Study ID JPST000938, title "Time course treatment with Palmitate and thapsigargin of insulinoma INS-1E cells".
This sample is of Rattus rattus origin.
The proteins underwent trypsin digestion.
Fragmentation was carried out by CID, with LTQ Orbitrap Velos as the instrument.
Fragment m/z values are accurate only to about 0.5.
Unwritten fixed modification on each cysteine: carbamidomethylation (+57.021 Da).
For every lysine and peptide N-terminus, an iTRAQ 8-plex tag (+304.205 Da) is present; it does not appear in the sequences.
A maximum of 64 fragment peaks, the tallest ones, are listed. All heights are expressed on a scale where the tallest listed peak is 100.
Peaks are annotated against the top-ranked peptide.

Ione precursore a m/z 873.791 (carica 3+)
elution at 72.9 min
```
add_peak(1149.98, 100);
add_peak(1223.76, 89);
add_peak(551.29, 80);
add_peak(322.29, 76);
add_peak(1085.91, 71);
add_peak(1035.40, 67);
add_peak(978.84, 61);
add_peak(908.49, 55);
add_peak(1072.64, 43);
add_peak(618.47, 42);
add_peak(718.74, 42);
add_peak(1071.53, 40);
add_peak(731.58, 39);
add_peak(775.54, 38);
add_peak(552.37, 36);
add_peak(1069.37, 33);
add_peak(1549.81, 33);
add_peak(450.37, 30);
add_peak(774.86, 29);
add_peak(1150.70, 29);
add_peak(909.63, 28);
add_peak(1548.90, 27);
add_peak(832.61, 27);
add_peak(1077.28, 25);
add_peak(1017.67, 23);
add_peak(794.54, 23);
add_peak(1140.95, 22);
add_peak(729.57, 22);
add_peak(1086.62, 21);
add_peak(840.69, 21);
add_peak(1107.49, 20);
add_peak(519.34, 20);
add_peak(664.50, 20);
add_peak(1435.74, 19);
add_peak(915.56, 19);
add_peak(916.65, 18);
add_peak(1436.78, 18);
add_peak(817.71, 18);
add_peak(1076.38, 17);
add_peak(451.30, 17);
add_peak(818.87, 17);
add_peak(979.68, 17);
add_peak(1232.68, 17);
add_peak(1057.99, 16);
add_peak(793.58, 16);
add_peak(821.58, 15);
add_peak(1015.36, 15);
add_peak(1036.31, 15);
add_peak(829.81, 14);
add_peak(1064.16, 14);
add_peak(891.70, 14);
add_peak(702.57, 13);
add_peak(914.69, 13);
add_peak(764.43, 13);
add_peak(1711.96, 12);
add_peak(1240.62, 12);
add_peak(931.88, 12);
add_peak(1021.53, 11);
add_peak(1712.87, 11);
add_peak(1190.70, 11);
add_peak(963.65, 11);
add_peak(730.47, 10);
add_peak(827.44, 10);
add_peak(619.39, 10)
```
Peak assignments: 322.29 y2 | 450.37 y3 | 551.29 y4 | 664.50 y5 | 908.49 y7 | 1071.53 y8 | 1107.49 y18 2+ | 519.34 b2 | 618.47 b3 | 731.58 b4 | 832.61 b5 | 1017.67 b7 | 1435.74 b10 | 718.74 b10 2+ | 1548.90 b11 | 774.86 b11 2+ | 1711.96 b12 | 978.84 b14 2+ | 1035.40 b15 2+ | 1085.91 b16 2+ | 1149.98 b17 2+ | 793.58 y6 or y12-NH3 2+ | 552.37 y4 isotope | 619.39 b3 isotope | 909.63 y7 isotope | 1436.78 b10 isotope | 1549.81 b11 isotope | 1712.87 b12 isotope
Assignment: TLVLTGQW[Dioxidation]EALYDEITQFR
Conf.: 85%
Modified residues: dioxidation on W8; Theoretical neutral mass: 2618.3535 Da; Share of listed intensity explained: 59%; Cleavages seen: 13 of 18; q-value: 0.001; From protein: deoxyribose-phosphate aldolase (Dera, F1M1H0); Residues: 161-179; Precursor neutral mass: 2618.351 Da; Residues the ladder does not order: G6-Q7, W8-A10, D13-E14, F18-R19